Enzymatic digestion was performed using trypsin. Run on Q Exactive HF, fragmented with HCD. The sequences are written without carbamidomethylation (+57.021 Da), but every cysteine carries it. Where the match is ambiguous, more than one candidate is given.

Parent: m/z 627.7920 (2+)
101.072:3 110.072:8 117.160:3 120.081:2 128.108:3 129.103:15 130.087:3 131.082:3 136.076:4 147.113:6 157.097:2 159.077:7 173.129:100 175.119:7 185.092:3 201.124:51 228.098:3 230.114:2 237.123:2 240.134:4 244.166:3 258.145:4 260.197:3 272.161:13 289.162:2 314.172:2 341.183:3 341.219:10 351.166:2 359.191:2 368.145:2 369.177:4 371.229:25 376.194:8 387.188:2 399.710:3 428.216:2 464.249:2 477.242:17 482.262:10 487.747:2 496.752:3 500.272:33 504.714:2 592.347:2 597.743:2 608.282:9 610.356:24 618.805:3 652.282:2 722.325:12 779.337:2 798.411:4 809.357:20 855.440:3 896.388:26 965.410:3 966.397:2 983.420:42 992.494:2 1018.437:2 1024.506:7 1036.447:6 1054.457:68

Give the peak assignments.
- 175.119: y(1)
- 289.162: y(2)
- 376.194: y(3)
- 477.242: y(4)
- 608.282: y(5)
- 722.325: y(6)
- 809.357: y(7)
- 896.388: y(8)
- 983.420: y(9)
- 1054.457: y(10)
- 201.124: b(2)
- 272.161: b(3)
- 359.191: b(4)
- 965.410: y(9)-18
- 966.397: y(9)-17
- 1036.447: y(10)-18
- 341.183: b(4)-18
- 428.216: b(5)-18
- 173.129: a(2)
- 244.166: a(3)
- 131.082: internal-AS-28
- 159.077: internal-AS

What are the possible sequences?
{"SIASSSNMTSNR": 0.99}

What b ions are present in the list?
b2, b3 and b4.

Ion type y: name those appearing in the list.
y1, y2, y3, y4, y5, y6, y7, y8, y9 and y10.

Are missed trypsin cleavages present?
The peptide contains none.